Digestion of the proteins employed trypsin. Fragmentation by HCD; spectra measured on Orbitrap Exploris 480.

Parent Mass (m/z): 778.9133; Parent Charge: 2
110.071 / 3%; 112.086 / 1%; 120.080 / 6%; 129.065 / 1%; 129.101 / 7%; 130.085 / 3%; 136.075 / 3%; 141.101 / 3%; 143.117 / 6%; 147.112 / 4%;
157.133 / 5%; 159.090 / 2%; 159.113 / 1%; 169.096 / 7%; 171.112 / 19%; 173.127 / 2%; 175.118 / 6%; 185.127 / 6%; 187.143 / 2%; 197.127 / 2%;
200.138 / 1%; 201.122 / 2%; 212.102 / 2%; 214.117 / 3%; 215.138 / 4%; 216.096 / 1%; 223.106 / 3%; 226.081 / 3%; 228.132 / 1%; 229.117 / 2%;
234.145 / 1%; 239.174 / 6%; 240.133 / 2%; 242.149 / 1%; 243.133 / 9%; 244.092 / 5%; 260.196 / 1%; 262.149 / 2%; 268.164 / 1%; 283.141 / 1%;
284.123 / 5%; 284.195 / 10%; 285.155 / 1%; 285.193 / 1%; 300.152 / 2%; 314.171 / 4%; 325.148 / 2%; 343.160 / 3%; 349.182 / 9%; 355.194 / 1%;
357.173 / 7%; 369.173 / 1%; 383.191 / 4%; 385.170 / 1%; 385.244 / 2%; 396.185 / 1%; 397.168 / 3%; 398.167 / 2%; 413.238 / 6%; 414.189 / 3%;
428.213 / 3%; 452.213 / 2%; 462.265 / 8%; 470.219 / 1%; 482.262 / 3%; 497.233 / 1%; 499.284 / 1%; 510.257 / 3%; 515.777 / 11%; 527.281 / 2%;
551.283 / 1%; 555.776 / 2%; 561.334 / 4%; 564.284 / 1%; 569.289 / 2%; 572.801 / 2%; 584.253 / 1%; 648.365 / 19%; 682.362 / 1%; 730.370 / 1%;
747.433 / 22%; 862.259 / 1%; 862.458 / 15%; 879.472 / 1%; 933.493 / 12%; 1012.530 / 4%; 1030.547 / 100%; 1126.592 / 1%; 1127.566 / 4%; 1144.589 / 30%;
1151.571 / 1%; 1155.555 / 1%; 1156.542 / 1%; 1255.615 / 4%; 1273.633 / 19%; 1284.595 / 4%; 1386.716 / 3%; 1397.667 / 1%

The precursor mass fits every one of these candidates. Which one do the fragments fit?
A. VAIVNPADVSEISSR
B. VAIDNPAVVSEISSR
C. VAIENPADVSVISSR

The answer is C.

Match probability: 99%
Annotated peaks: 1030.547: y10, 1144.589: y11, 747.433: y7, 648.365: y6, 171.112: b2, 1273.633: y12, 862.458: y8, 933.493: y9, 515.777: y10++, 284.195: b3, 243.133: int IE, 349.182: y3, 462.265: y4, 169.096: int PA, 357.173: int IEN, 143.117: a2, 175.118: y1, 185.127: int AI, 413.238: b4, 157.133: int AI-CO, 284.123: int PAD, 244.092: int EN, 1255.615: y12-H2O, 314.171: int AIE, 383.191: int PADV, 561.334: y5, 1012.530: y10-H2O, 215.138: int IE-CO, 1127.566: y11-NH3, 226.081: int EN-H2O, 510.257: b5-NH3, 141.101: int PA-CO, 428.213: int AIEN, 1386.716: y13, 572.801: y11++, 173.127: int IS-CO, 527.281: b5, 385.244: a4, 212.102: int NP, 201.122: int IS, 398.167: int NPAD, 262.149: y2, 569.289: int PADVSV, 283.141: int NPA, 216.096: int EN-CO, 1126.592: y11-H2O, 499.284: a5, 470.219: int PADVS, 564.284: y11-NH3++, 112.086: imm. R-NH3